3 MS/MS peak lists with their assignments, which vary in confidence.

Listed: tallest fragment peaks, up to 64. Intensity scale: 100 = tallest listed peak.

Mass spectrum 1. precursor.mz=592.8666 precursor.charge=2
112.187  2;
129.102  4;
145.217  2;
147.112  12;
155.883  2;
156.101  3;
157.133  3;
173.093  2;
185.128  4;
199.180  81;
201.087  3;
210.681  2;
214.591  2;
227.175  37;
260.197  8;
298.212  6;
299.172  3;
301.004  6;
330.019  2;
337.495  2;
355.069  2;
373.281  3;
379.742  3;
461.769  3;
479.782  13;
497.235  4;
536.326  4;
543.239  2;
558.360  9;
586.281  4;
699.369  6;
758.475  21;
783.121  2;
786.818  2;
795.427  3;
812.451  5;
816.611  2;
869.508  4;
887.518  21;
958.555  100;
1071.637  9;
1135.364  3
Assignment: LLAEK(lac)NALLK 90%
Bonds covered: 8 of 9
Protein: Myosin heavy chain, muscle isoform X5 (LOC113201709, A0A9C6XQK9)
Position in protein: 886-895
Peak assignments: 958.555: y8 | 199.180: a2 | 227.175: b2 | 758.475: y6 | 887.518: y7 | 479.782: y8(2+) | 147.112: y1 | 1071.637: y9 | 558.360: y5 | 260.197: y2 | 298.212: b3 | 812.451: b7 | 185.128: internal-LA | 869.508: y7-18 | 536.326: y9(2+) | 129.102: y1-18 | 795.427: b7-17 | 157.133: internal-LA-28 | 379.742: y6(2+) | 373.281: y3 | 201.087: internal-AE | 299.172: internal-NAL | 173.093: internal-AE-28

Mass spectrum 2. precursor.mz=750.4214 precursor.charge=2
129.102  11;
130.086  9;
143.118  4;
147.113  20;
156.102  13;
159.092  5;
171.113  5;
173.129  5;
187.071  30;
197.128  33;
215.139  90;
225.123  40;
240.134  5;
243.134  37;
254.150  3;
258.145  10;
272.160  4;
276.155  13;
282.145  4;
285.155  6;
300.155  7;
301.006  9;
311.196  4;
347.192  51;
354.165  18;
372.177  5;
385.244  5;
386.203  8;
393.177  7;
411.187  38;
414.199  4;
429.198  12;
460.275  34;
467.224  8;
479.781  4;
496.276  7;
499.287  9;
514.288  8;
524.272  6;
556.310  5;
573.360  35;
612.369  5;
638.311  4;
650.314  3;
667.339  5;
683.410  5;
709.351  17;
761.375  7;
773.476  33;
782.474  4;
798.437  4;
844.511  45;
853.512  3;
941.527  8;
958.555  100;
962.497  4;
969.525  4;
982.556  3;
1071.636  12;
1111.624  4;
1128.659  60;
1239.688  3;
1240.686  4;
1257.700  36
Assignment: ELEGLNAK(lac)LLAEK 90%
Bonds covered: 11 of 12
Protein: Myosin heavy chain, muscle isoform X5 (LOC113201709, A0A9C6XQK9)
Position in protein: 878-890
Peak assignments: 958.555: y8 | 215.139: a2 | 1128.659: y10 | 347.192: y3 | 844.511: y7 | 225.123: b2-18 | 411.187: b4-18 | 243.134: b2 | 1257.700: y11 | 573.360: y5 | 460.275: y4 | 773.476: y6 | 187.071: internal-EG | 147.113: y1 | 354.165: b3-18 | 709.351: b7-18 | 276.155: y2 | 1071.636: y9 | 429.198: b4 | 129.102: y1-18 | 258.145: y2-18 | 130.086: y1-17 | 499.287: internal-LNAK(lac) | 386.203: internal-NAK(lac) | 941.527: y8-17 | 300.155: internal-LEG | 524.272: b5-18 | 285.155: internal-GLN | 171.113: internal-GL | 385.244: internal-AK(lac)L | 372.177: b3 | 638.311: b6-18 | 282.145: internal-LEG-18 | 143.118: internal-GL-28 | 1240.686: y11-17 | 479.781: y8(2+) | 414.199: internal-EGLN | 272.160: internal-AK(lac) | 1111.624: y10-17 | 1239.688: y11-18

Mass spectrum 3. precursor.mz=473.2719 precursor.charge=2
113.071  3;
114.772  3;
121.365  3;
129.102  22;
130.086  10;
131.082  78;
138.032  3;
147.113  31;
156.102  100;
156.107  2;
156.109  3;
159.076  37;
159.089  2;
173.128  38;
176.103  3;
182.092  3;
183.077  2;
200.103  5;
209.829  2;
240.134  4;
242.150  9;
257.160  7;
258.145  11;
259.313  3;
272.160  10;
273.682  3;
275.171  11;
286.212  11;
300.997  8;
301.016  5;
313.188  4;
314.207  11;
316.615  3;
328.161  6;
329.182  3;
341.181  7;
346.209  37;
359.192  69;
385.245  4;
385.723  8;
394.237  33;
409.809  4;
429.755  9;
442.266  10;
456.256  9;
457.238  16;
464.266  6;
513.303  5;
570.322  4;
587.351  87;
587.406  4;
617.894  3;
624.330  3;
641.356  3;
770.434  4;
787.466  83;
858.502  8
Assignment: SAK(lac)LQAQK 75%
Peak assignments: 587.351: y5 | 787.466: y6 | 131.082: a2 | 359.192: b3 | 159.076: b2 | 346.209: y3 | 394.237: y6(2+) | 147.113: y1 | 129.102: y1-18 | 457.238: y4-17 | 258.145: y2-17 | 275.171: y2 | 286.212: internal-K(lac)L-28 | 314.207: internal-K(lac)L | 130.086: y1-17 | 442.266: internal-K(lac)LQ | 272.160: internal-AK(lac) | 242.150: internal-LQ | 456.256: y4-18 | 429.755: y7(2+) | 385.723: y6-17(2+) | 858.502: y7 | 341.181: b3-18 | 257.160: y2-18 | 328.161: internal-QAQ | 464.266: parent-18(2+) | 513.303: internal-AK(lac)LQ | 200.103: internal-QA | 770.434: y6-17 | 385.245: internal-AK(lac)L | 313.188: internal-LQA | 570.322: y5-17 | 329.182: y3-17

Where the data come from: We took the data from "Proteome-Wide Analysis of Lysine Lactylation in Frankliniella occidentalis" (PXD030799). Taxonomy: Frankliniella sp. BIOUG14947-G11. Digested with trypsin. Run on Q Exactive HF, fragmented with HCD.